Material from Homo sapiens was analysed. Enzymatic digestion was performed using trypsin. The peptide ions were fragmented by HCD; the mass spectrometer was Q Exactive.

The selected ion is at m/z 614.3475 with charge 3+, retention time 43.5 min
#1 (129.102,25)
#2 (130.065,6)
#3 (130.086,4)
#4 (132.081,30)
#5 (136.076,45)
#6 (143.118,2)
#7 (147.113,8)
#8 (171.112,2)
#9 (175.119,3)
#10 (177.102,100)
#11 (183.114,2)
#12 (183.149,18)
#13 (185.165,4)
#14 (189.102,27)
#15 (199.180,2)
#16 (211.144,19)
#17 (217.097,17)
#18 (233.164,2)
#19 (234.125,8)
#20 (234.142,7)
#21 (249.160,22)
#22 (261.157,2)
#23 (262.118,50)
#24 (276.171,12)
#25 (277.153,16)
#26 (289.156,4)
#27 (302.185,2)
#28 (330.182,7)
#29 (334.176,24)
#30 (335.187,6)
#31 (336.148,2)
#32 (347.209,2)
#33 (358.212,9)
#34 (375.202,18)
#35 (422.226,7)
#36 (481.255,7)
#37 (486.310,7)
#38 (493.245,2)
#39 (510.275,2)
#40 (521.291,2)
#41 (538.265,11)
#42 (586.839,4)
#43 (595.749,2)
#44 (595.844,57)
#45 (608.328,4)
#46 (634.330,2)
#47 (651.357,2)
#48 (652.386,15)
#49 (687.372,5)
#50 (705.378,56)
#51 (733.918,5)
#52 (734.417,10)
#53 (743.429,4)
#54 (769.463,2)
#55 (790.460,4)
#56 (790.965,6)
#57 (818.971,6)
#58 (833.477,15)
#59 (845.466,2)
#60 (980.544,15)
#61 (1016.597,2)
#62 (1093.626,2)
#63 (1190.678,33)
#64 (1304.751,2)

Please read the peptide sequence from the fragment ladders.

The precursor at m/z 614.3475 with charge 3+ has a neutral mass of 1840.021 Da.

In the y series, reading runs from the C-terminus and begins at water plus a proton (19.018):
y1 147.113: +128.095 = K
y2 234.142: +87.029 = S
y4 422.226: +188.084 = a gap that could be S + T
y5 521.291: +99.065 = V
y6 608.328: +87.037 = S
y7 705.378: +97.050 = P
y8 833.477: +128.099 = K
y9 980.544: +147.067 = F
y10 1093.626: +113.082 = L/I
y11 1190.678: +97.052 = P
Gap between the last y ion and the whole peptide (MH+): 650.35 = an unread stretch

b series, read from the N-terminus, starting from a proton (1.007):
b2 262.118: +261.111 = a gap that could be F + N
b3 375.202: +113.084 = L/I
b4 538.265: +163.063 = Y
b5 651.357: +113.092 = L/I

Reading, N- to C-terminus: {261.111}LYLPLFKPSV{188.084}SK (unresolved stretches are given as masses). Mass does not tell L from I, so L stands for either.

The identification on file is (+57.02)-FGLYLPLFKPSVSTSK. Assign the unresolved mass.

The gap of 261.111 is (+57.02)-FG, calculated 261.111.
The gap of 188.084 is ST, calculated 188.080.
The whole peptide comes to 1840.013 Da, against 1840.021 measured.

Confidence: strong, 85%
Matched peaks: 129.102 = y1-H2O, 130.086 = y1-NH3, 136.076 = imm Y, 143.118 = internal GL-CO, 147.113 = y1, 171.112 = internal GL, 177.102 = a1, 183.149 = internal LP-CO, 211.144 = internal LP, 234.125 = a2, 234.142 = y2, 249.160 = internal LY-CO, 262.118 = b2, 276.171 = internal FK, 277.153 = internal LY, 334.176 = internal GLY, 347.209 = a3, 358.212 = internal PLF, 375.202 = b3, 422.226 = y4, 486.310 = internal PLFK, 510.275 = a4, 521.291 = y5, 538.265 = b4, 586.839 = y11-H2O(2+), 595.844 = y11(2+), 608.328 = y6, 651.357 = b5, 652.386 = y12(2+), 687.372 = y7-H2O, 705.378 = y7, 733.918 = y13(2+), 790.460 = y14(2+), 790.965 = y14(2+) 13C, 818.971 = y15(2+), 833.477 = y8, 980.544 = y9, 1093.626 = y10, 1190.678 = y11